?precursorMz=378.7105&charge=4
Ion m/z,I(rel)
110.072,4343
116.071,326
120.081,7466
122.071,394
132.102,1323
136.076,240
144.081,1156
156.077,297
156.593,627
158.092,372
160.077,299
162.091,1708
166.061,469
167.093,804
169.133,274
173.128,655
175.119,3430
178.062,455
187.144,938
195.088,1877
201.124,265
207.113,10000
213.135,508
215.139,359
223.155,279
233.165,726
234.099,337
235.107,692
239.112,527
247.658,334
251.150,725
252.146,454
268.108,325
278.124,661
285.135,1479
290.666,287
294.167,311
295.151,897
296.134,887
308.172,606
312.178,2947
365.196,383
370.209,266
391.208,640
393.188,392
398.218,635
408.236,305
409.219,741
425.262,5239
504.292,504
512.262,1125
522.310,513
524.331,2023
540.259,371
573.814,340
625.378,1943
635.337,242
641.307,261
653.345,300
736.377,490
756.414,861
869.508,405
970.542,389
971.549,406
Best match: SFIGHTLMTVLHR (prob. 0.99)
Modifications: none
Formula: C68H110N20O17S
Calculated monoisotopic mass: 1510.8079 Da
Share of listed intensity explained: 75%
Observed mass: 1510.813 Da
Matched peaks: 175.119 [y1]; 312.178 [y2]; 156.593 [y2^2]; 425.262 [y3]; 213.135 [y3^2]; 524.331 [y4]; 625.378 [y5]; 869.508 [y7]; 235.107 [b2]; 158.092 [y1-NH3]; 294.167 [y2-H2O]; 295.151 [y2-NH3]; 408.236 [y3-NH3]; 573.814 [y10-H2O^2]; 207.113 [a2]; 756.414 [p^2]; 167.093 [GH-CO internal]; 173.128 [TV-CO internal]; 187.144 [TL-CO internal]; 195.088 [GH internal]; 201.124 [TV internal]; 215.139 [TL internal]; 223.155 [LH-CO internal]; 239.112 [HT internal]; 251.150 [LH internal]; 278.124 [GHT-H2O internal]; 296.134 [GHT internal]; 308.172 [IGH internal]; 409.219 [IGHT internal]; 110.072 [immonium H]; 120.081 [immonium F]

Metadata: enzyme=trypsin. Fragmentation: HCD.